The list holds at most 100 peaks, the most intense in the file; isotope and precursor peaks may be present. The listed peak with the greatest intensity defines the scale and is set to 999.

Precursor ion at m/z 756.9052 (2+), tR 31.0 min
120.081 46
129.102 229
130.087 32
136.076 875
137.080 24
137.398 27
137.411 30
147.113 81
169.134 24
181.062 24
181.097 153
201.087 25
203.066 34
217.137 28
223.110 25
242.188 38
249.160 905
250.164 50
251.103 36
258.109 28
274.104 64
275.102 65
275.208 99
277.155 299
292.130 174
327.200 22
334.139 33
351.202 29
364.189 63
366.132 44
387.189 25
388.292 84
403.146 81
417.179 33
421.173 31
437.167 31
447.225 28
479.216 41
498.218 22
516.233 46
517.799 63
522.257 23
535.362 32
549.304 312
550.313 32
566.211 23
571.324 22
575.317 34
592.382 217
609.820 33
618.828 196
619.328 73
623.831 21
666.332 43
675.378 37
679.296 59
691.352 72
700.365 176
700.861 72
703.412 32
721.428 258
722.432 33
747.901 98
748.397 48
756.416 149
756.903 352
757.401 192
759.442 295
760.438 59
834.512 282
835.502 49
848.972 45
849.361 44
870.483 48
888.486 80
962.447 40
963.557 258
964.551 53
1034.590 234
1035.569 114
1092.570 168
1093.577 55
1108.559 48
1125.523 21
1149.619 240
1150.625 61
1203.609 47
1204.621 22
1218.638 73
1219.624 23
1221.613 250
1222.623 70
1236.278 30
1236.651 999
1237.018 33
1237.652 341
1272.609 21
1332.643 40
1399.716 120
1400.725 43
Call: LYSDAEIEGFLKK
How sure: 0.99
Modified residues: none | Chemical formula: C70H109N15O22 | Share of listed intensity explained: 73% | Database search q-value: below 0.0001 | From protein: Proteasome subunit beta (psmB, Q6LZD4) | Protein positions: 202-214 | Taxon: Methanococcus maripaludis | Observed mass: 1511.796 Da | Order taken from the database: none
Peak assignments: 120.08 is imm. F, 129.10 is y1-H2O+, 130.09 is y1-NH3+, 136.08 is imm. Y, 137.08 is imm. Y M+1, 147.11 is y1+, 201.09 is AE internal, 203.07 is SD internal, 223.11 is YS-CO internal, 242.19 is LK internal, 249.16 is a2+, 250.16 is a2+ M+1, 251.10 is YS internal, 274.10 is SDA internal, 275.21 is y2+, 277.16 is b2+, 334.14 is EGF internal, 364.19 is b3+, 366.13 is YSD internal, 388.29 is y3+, 403.15 is SDAE internal, 437.17 is YSDA internal, 447.23 is IEGF internal, 479.22 is b4+, 517.80 is y9++, 535.36 is y4+, 575.32 is y10++, 592.38 is y5+, 609.82 is y11-H2O++, 618.83 is y11++, 619.33 is y11++ M+1, 679.30 is b6+, 691.35 is y12-H2O++, 700.37 is y12++, 700.86 is y12++ M+1, 703.41 is y6-H2O+, 721.43 is y6+, 722.43 is y6+ M+1, 747.90 is p-H2O++, 748.40 is p-H2O++ M+1, 756.90 is p++, 757.40 is p++ M+1, 834.51 is y7+, 963.56 is y8+, 1034.59 is y9+, 1125.52 is b10+, 1149.62 is y10+, 1150.63 is y10+ M+1, 1218.64 is y11-H2O+, 1219.62 is y11-NH3+, 1236.65 is y11+, 1237.65 is y11+ M+1, 1399.72 is y12+, 1400.73 is y12+ M+1
Looks chimeric with: YQEGFEPLPTGFK, charge 2, m/z 756.88; its peaks: 292.13 is b2+, 351.20 is y3+, 421.17 is b3+, 549.30 is y5+, 759.44 is y7+, 888.49 is y8+, 1092.57 is y10+, 1221.61 is y11+

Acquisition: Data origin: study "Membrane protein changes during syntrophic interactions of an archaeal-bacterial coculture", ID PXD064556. The study covers Nitratidesulfovibrio vulgaris str. Hildenborough and Methanococcus maripaludis S2. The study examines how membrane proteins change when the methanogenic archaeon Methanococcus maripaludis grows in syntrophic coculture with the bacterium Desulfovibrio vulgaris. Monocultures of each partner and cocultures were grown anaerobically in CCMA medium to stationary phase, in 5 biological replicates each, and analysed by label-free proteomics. Sample details: treatment: monoculture; material: whole cells; medium: CCMA medium, anaerobic, 37 °C; time: stationary phase. Protease used: trypsin. MS2 spectra: HCD, acquired on Orbitrap Exploris 480.